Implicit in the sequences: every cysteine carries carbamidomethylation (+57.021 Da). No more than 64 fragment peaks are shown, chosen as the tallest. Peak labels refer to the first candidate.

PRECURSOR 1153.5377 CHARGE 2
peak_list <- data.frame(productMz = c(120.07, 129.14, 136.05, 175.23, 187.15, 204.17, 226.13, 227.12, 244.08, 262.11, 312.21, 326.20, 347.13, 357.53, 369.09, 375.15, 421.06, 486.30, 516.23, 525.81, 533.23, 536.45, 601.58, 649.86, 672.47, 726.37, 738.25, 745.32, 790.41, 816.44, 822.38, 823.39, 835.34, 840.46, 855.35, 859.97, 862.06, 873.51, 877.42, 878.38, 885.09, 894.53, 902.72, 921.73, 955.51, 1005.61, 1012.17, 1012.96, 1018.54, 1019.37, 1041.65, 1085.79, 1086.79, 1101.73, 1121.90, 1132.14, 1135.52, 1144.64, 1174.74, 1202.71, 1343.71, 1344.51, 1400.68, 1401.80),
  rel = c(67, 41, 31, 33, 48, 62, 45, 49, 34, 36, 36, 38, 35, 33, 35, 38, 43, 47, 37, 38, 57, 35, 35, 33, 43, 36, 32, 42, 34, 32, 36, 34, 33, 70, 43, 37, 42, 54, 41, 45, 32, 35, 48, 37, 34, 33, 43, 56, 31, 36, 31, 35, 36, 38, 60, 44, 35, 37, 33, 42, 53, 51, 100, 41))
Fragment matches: y_1 (175.23), y_6 (726.37), y_7 (840.46), y_9 (1086.79), y_11 (1343.71), y_11++ (672.47), y_12 (1400.68), y_15++ (873.51), b_2 (187.15), b_3 (244.08), b_3-H2O (226.13), prec-H2O++ (1144.64), imm F (120.07), imm Y (136.05), y_11 isotope (1344.51), y_12 isotope (1401.80)
ID: GEGGFLPTFGPCFVNFYGSPR (high, 90%)
Modifications: only the fixed ones
Calculated monoisotopic mass: 2305.0626 Da
Explained intensity: 29%
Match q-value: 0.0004
Protein: C2 domain-containing protein (A0A913XSE5)
Protein positions: 208-228
Order not fixed by the main ion series: G1-E2, G4-L6, P7-F9, P11-C12, F13-V14, F16-P20

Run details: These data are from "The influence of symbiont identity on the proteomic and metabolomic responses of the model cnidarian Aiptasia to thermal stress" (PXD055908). The sample analysed here came from Exaiptasia diaphana. Sample conditions: material: host tissue fraction (symbionts removed). Proteins were digested with trypsin. Note that the data were acquired on Orbitrap Fusion Lumos with HCD fragmentation. Fragment tolerance: 0.5 m/z.